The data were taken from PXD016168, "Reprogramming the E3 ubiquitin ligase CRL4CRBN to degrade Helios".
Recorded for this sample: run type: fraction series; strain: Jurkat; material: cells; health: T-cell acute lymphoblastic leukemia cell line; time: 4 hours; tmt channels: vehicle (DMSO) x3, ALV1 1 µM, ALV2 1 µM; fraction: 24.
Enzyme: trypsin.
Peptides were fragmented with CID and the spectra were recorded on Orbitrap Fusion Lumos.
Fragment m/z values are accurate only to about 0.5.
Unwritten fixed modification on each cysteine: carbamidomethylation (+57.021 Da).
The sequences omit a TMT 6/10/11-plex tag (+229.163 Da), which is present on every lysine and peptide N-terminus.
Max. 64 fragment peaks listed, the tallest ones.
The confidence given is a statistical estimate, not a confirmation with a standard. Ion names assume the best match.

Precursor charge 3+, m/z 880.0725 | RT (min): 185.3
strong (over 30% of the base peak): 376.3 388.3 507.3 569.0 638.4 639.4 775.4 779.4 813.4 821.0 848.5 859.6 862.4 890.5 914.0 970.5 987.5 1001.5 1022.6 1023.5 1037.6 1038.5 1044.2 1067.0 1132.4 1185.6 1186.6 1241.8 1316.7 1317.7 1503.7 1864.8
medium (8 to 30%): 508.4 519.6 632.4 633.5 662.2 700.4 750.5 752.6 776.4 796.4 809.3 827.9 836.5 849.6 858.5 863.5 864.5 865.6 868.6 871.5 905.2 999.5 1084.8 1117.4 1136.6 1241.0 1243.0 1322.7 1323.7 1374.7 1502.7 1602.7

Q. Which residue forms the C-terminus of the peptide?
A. K, lysine.

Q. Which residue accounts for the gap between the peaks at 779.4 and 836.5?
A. The interval measures 57.1 and matches glycine (G), residue mass 57.0.

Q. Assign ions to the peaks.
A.
y(1): 376.3
y(2): 507.3
y(3): 638.4
y(4): 775.4
y(4)++: 388.3
y(5): 890.5
y(6): 1037.6
y(6)++: 519.6
y(7): 1136.6
y(7)++: 569.0
y(8)++: 633.5
y(9): 1322.7
y(9)++: 662.2
y(11)++: 809.3
b(3): 632.4
b(4): 779.4
b(5): 836.5
b(7): 1022.6
b(8): 1185.6
b(9): 1316.7
b(11): 1502.7
b(17)++: 1132.4
y(2) iso1: 508.4
y(3) iso1: 639.4
y(4) iso1: 776.4
b(7) iso1: 1023.5
y(6) iso1: 1038.5
b(8) iso1: 1186.6
b(9) iso1: 1317.7
y(9) iso1: 1323.7

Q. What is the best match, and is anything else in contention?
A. NQCFGGEYMGEVFDHMMK [99%]

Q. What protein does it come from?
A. Ubiquitin carboxyl-terminal hydrolase 9X (USP9X, Q93008), residues 1918 to 1935 (shared; other genes: 1).

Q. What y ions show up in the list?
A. y1, y2, y3, y4, y5, y6, y7, y8, y9 and y11.

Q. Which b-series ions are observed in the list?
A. b3, b4, b5, b7, b8, b9, b11 and b17.

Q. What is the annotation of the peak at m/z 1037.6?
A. m/z 1037.6 is assigned as y(6), that is, the last 6 residues (FDHMMK), charge 1+.